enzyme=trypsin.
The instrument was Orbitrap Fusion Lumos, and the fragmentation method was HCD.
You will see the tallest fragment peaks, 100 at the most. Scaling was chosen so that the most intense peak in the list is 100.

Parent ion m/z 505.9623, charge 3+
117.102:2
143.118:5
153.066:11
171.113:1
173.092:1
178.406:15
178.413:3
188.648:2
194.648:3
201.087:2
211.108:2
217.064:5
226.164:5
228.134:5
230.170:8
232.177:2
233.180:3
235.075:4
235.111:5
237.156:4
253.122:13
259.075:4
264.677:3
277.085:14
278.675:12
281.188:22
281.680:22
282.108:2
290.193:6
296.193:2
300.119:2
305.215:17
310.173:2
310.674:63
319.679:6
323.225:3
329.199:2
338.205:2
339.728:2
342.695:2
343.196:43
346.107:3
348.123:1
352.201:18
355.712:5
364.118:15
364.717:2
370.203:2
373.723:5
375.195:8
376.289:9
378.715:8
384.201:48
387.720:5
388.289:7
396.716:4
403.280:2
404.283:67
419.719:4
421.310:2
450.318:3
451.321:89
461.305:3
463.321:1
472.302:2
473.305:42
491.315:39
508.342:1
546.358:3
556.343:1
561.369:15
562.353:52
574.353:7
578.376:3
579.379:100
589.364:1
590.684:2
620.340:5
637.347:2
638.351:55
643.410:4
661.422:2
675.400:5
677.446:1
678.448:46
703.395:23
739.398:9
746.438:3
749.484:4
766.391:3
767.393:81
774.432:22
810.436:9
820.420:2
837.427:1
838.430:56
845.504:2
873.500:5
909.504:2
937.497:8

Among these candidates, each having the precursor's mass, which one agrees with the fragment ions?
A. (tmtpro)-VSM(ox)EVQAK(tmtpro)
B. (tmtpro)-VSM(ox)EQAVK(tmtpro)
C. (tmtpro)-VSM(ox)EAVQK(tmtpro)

(tmtpro)-VSM(ox)EAVQK(tmtpro) (C).

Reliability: very strong
Annotated peaks: 451.32: y1; 226.16: y1(2+); 579.38: y2; 290.19: y2(2+); 678.45: y3; 339.73: y3(2+); 749.48: y4; 404.28: b1; 491.32: b2; 638.35: b3; 767.39: b4; 838.43: b5; 937.50: b6; 561.37: y2-H2O; 562.35: y2-NH3; 281.68: y2-NH3(2+); 661.42: y3-NH3; 473.31: b2-H2O; 574.35: b3-CH4SO; 620.34: b3-H2O; 703.40: b4-CH4SO; 774.43: b5-CH4SO; 820.42: b5-H2O; 873.50: b6-CH4SO; 376.29: a1; 463.32: a2; 739.40: a4; 810.44: a5; 909.50: a6; 143.12: internal-AV-CO; 171.11: internal-AV; 173.09: internal-EA-CO; 201.09: internal-EA; 217.06: internal-SM(ox)-H2O; 228.13: internal-VQ; 235.08: internal-SM(ox); 259.08: internal-M(ox)E-H2O; 277.09: internal-M(ox)E; 346.11: internal-SM(ox)E-H2O; 348.12: internal-M(ox)EA; 364.12: internal-SM(ox)E; 305.22: tag ion